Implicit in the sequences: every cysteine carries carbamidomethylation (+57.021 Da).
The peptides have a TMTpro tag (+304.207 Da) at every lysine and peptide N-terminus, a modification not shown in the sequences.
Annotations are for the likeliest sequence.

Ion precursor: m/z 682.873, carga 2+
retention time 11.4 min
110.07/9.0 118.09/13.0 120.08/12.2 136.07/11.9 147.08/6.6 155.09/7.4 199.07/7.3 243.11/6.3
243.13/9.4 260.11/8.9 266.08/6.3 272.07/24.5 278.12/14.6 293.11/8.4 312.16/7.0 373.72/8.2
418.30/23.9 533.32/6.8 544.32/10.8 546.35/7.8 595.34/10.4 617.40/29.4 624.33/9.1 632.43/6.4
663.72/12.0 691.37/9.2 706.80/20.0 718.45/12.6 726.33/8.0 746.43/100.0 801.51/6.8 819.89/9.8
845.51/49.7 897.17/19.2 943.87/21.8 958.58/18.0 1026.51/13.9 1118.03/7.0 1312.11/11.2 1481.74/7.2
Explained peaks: y1+ +V at 118.09; y2+ +C at 278.12; b1+ +L at 418.30; b2+ +Q at 546.35; b3+ +A at 617.40; b4+ +E at 746.43; b5+ +V at 845.51; b6+ +L at 958.58; int LE at 243.13
Call: LQAEVLECV 99%
PTMs: only the fixed ones
Chemical formula: C53[13C]7H102N12[15N]2O19S
Theoretical neutral mass: 1363.7342 Da
Cleavages seen: 8 of 8
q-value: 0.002
Protein: Adenine phosphoribosyltransferase (APRT, P07741)
Location: 146-154
Protein's organism: Homo sapiens
Measured neutral mass: 1363.731 Da
Specificity: one end was not made by the enzyme
Order not shown by the fragments: none

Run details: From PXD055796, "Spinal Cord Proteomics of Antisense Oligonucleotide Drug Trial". The sample originates from Homo sapiens. Sample details: run type: fraction series; material: spinal cord tissue; extract: high-pH reversed-phase peptide fraction; fraction: 58. Protein digestion was performed with trypsin. Instrument: Orbitrap Astral; fragmentation: HCD.